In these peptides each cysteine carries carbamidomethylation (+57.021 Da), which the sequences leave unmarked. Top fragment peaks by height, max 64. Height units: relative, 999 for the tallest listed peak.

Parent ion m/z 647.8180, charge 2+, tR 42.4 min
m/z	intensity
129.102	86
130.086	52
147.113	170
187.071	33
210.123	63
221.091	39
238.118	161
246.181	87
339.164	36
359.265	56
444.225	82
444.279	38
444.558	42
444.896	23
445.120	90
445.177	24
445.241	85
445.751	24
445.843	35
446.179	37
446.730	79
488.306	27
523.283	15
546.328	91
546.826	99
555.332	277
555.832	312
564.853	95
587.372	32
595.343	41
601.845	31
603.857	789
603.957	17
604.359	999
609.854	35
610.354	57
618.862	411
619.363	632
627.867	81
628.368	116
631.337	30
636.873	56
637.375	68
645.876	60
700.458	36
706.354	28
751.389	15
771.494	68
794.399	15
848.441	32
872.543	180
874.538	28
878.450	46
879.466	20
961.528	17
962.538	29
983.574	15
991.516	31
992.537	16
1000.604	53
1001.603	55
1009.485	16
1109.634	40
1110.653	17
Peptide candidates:
- GEVNTYAGDLQK (weak, 55%)
Observed mass: 1293.621 Da
Assigned peaks:
* 129.102 = y1-18
* 130.086 = y1-17
* 147.113 = y1
* 187.071 = b2
* 631.337 = y6
* 794.399 = y7
* 1009.485 = y9

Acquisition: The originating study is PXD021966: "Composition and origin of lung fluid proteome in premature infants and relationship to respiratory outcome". The sample is from Homo sapiens. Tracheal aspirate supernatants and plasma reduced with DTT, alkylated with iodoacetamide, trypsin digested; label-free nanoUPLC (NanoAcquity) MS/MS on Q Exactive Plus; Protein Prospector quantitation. Sample conditions: material: tracheal aspirate; clinical group: intubated premature infant with lung injury. Cleaved with trypsin. Fragmentation was done with HCD.